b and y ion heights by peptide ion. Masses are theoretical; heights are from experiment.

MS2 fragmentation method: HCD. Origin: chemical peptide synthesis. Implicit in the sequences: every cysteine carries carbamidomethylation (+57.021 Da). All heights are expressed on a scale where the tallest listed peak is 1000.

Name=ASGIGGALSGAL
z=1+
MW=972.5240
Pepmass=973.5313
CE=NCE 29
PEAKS
514.2620 <1000> [b7]
627.3461 <581> [b8]
842.4366 <388> [b11]
443.2249 <345> [b6]
329.1819 <301> [b4]
714.3781 <254> [b9]
386.2034 <252> [b5]
645.3566 <234> [y8]
460.2766 <223> [y5]
347.1925 <198> [y4]
771.3995 <180> [b10]
216.0979 <142> [b3]
815.4622 <132> [y10]
531.3137 <71> [y6]
588.3351 <61> [y7]
758.4407 <54> [y9]
260.1605 <47> [y3]
203.1390 <35> [y2]
902.4942 <30> [y11]
132.1019 <19> [y1]

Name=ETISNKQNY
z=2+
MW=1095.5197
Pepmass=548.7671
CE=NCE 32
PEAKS
753.3526 <1000> [y6]
182.0812 <562> [y1]
231.0975 <465> [b2]
866.4366 <374> [y7]
458.2302 <356> [b8++]
666.3206 <316> [y5]
552.2776 <283> [y4]
296.1241 <147> [y2]
424.1827 <115> [y3]
801.4101 <103> [b7]
377.1799 <86> [y6++]

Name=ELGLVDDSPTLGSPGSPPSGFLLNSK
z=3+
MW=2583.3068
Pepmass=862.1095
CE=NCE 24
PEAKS
530.2953 <1000> [y10++]
650.8484 <632> [y13++]
1059.5834 <573> [y10]
1300.6896 <228> [y13]
1284.6318 <193> [b13]
962.5306 <159> [y9]
512.3079 <75> [b5]
1525.7380 <73> [b16]
829.3938 <70> [b8]
1203.6368 <66> [y12]
300.1554 <57> [b3]
413.2395 <55> [b4]
1140.5782 <51> [b11]
1444.7430 <50> [y15]
1146.6154 <49> [y11]
348.1878 <48> [y3]
234.1448 <43> [y2]
1027.4943 <40> [b10]
878.4674 <40> [y18++]
147.1128 <29> [y1]
574.3559 <29> [y5]
694.3644 <29> [y14++]
243.1339 <28> [b2]
461.2718 <25> [y4]
573.8113 <23> [y11++]

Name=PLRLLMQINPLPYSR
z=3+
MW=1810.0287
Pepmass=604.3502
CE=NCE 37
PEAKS
732.4039 <1000> [y6]
522.2671 <974> [y4]
852.5124 <714> [b7]
724.4539 <426> [b6]
846.4468 <304> [y7]
426.7598 <262> [b7++]
593.4133 <233> [b5]
1079.6394 <216> [b9]
965.5965 <130> [b8]
175.1190 <129> [y1]
635.3511 <94> [y5]
211.1441 <86> [b2]
367.2452 <80> [b3]
297.2103 <69> [b5++]
362.7306 <64> [b6++]
959.5309 <53> [y8]
480.3293 <49> [b4]
261.6372 <48> [y4++]
588.8497 <48> [b10++]
425.2143 <40> [y3]
540.3234 <23> [b9++]
483.3019 <22> [b8++]
366.7056 <15> [y6++]

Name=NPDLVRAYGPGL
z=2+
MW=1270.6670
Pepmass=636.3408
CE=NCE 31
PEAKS
832.4676 <1000> [y8]
945.5516 <967> [y9]
286.1761 <966> [y3]
1060.5786 <784> [y10]
986.5054 <704> [b9]
733.3992 <616> [y7]
343.1976 <611> [y4]
212.1030 <589> [b2]
929.4839 <511> [b8]
579.3193 <446> [y11++]
132.1019 <268> [y1]
695.3835 <238> [b6]
766.4206 <215> [b7]
440.2140 <163> [b4]

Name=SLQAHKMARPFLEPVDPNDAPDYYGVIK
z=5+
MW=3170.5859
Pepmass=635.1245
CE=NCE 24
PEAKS
477.7502 <1000> [y8++]
607.6541 <679> [b16+++]
954.4931 <606> [y8]
755.4034 <493> [b13++]
910.9774 <462> [b16++]
716.3616 <195> [b19+++]
853.4640 <184> [b15++]
536.2889 <155> [b14+++]
503.9380 <108> [b13+++]
857.4404 <78> [y7]
742.4134 <70> [y6]
640.0049 <68> [b17+++]
513.2687 <65> [y9++]
676.3301 <56> [y12++]
569.3117 <52> [b15+++]
690.8821 <51> [b12++]
201.1234 <42> [b2]
579.3501 <40> [y5]
537.2780 <36> [b5]
678.0193 <32> [b18+++]
416.2867 <31> [y4]
147.1128 <29> [y1]
740.0406 <28> [b20+++]
1025.5303 <28> [y9]
1074.0387 <26> [b19++]
260.1969 <22> [y2]
1140.5571 <20> [y10]
1075.0281 <17> [y19++]
803.9297 <17> [b14++]
634.3400 <14> [b11++]
512.2795 <14> [b9++]
329.1819 <13> [b3]
460.9238 <13> [b12+++]
665.3729 <10> [b6]
400.2191 <8> [b4]
570.7822 <6> [y10++]
371.7103 <6> [y6++]
429.2238 <5> [y7++]

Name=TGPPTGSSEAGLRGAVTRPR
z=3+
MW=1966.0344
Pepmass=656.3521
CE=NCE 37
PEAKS
856.4636 <1000> [y17++]
807.9371 <371> [y16++]
757.4133 <346> [y15++]
848.4423 <212> [b18++]
728.9026 <87> [y14++]
577.3492 <79> [y11++]
175.1190 <73> [y1]
272.1717 <72> [y2]
904.9899 <56> [y18++]
256.1292 <52> [b3]
159.0764 <51> [b2]
933.5007 <39> [y19++]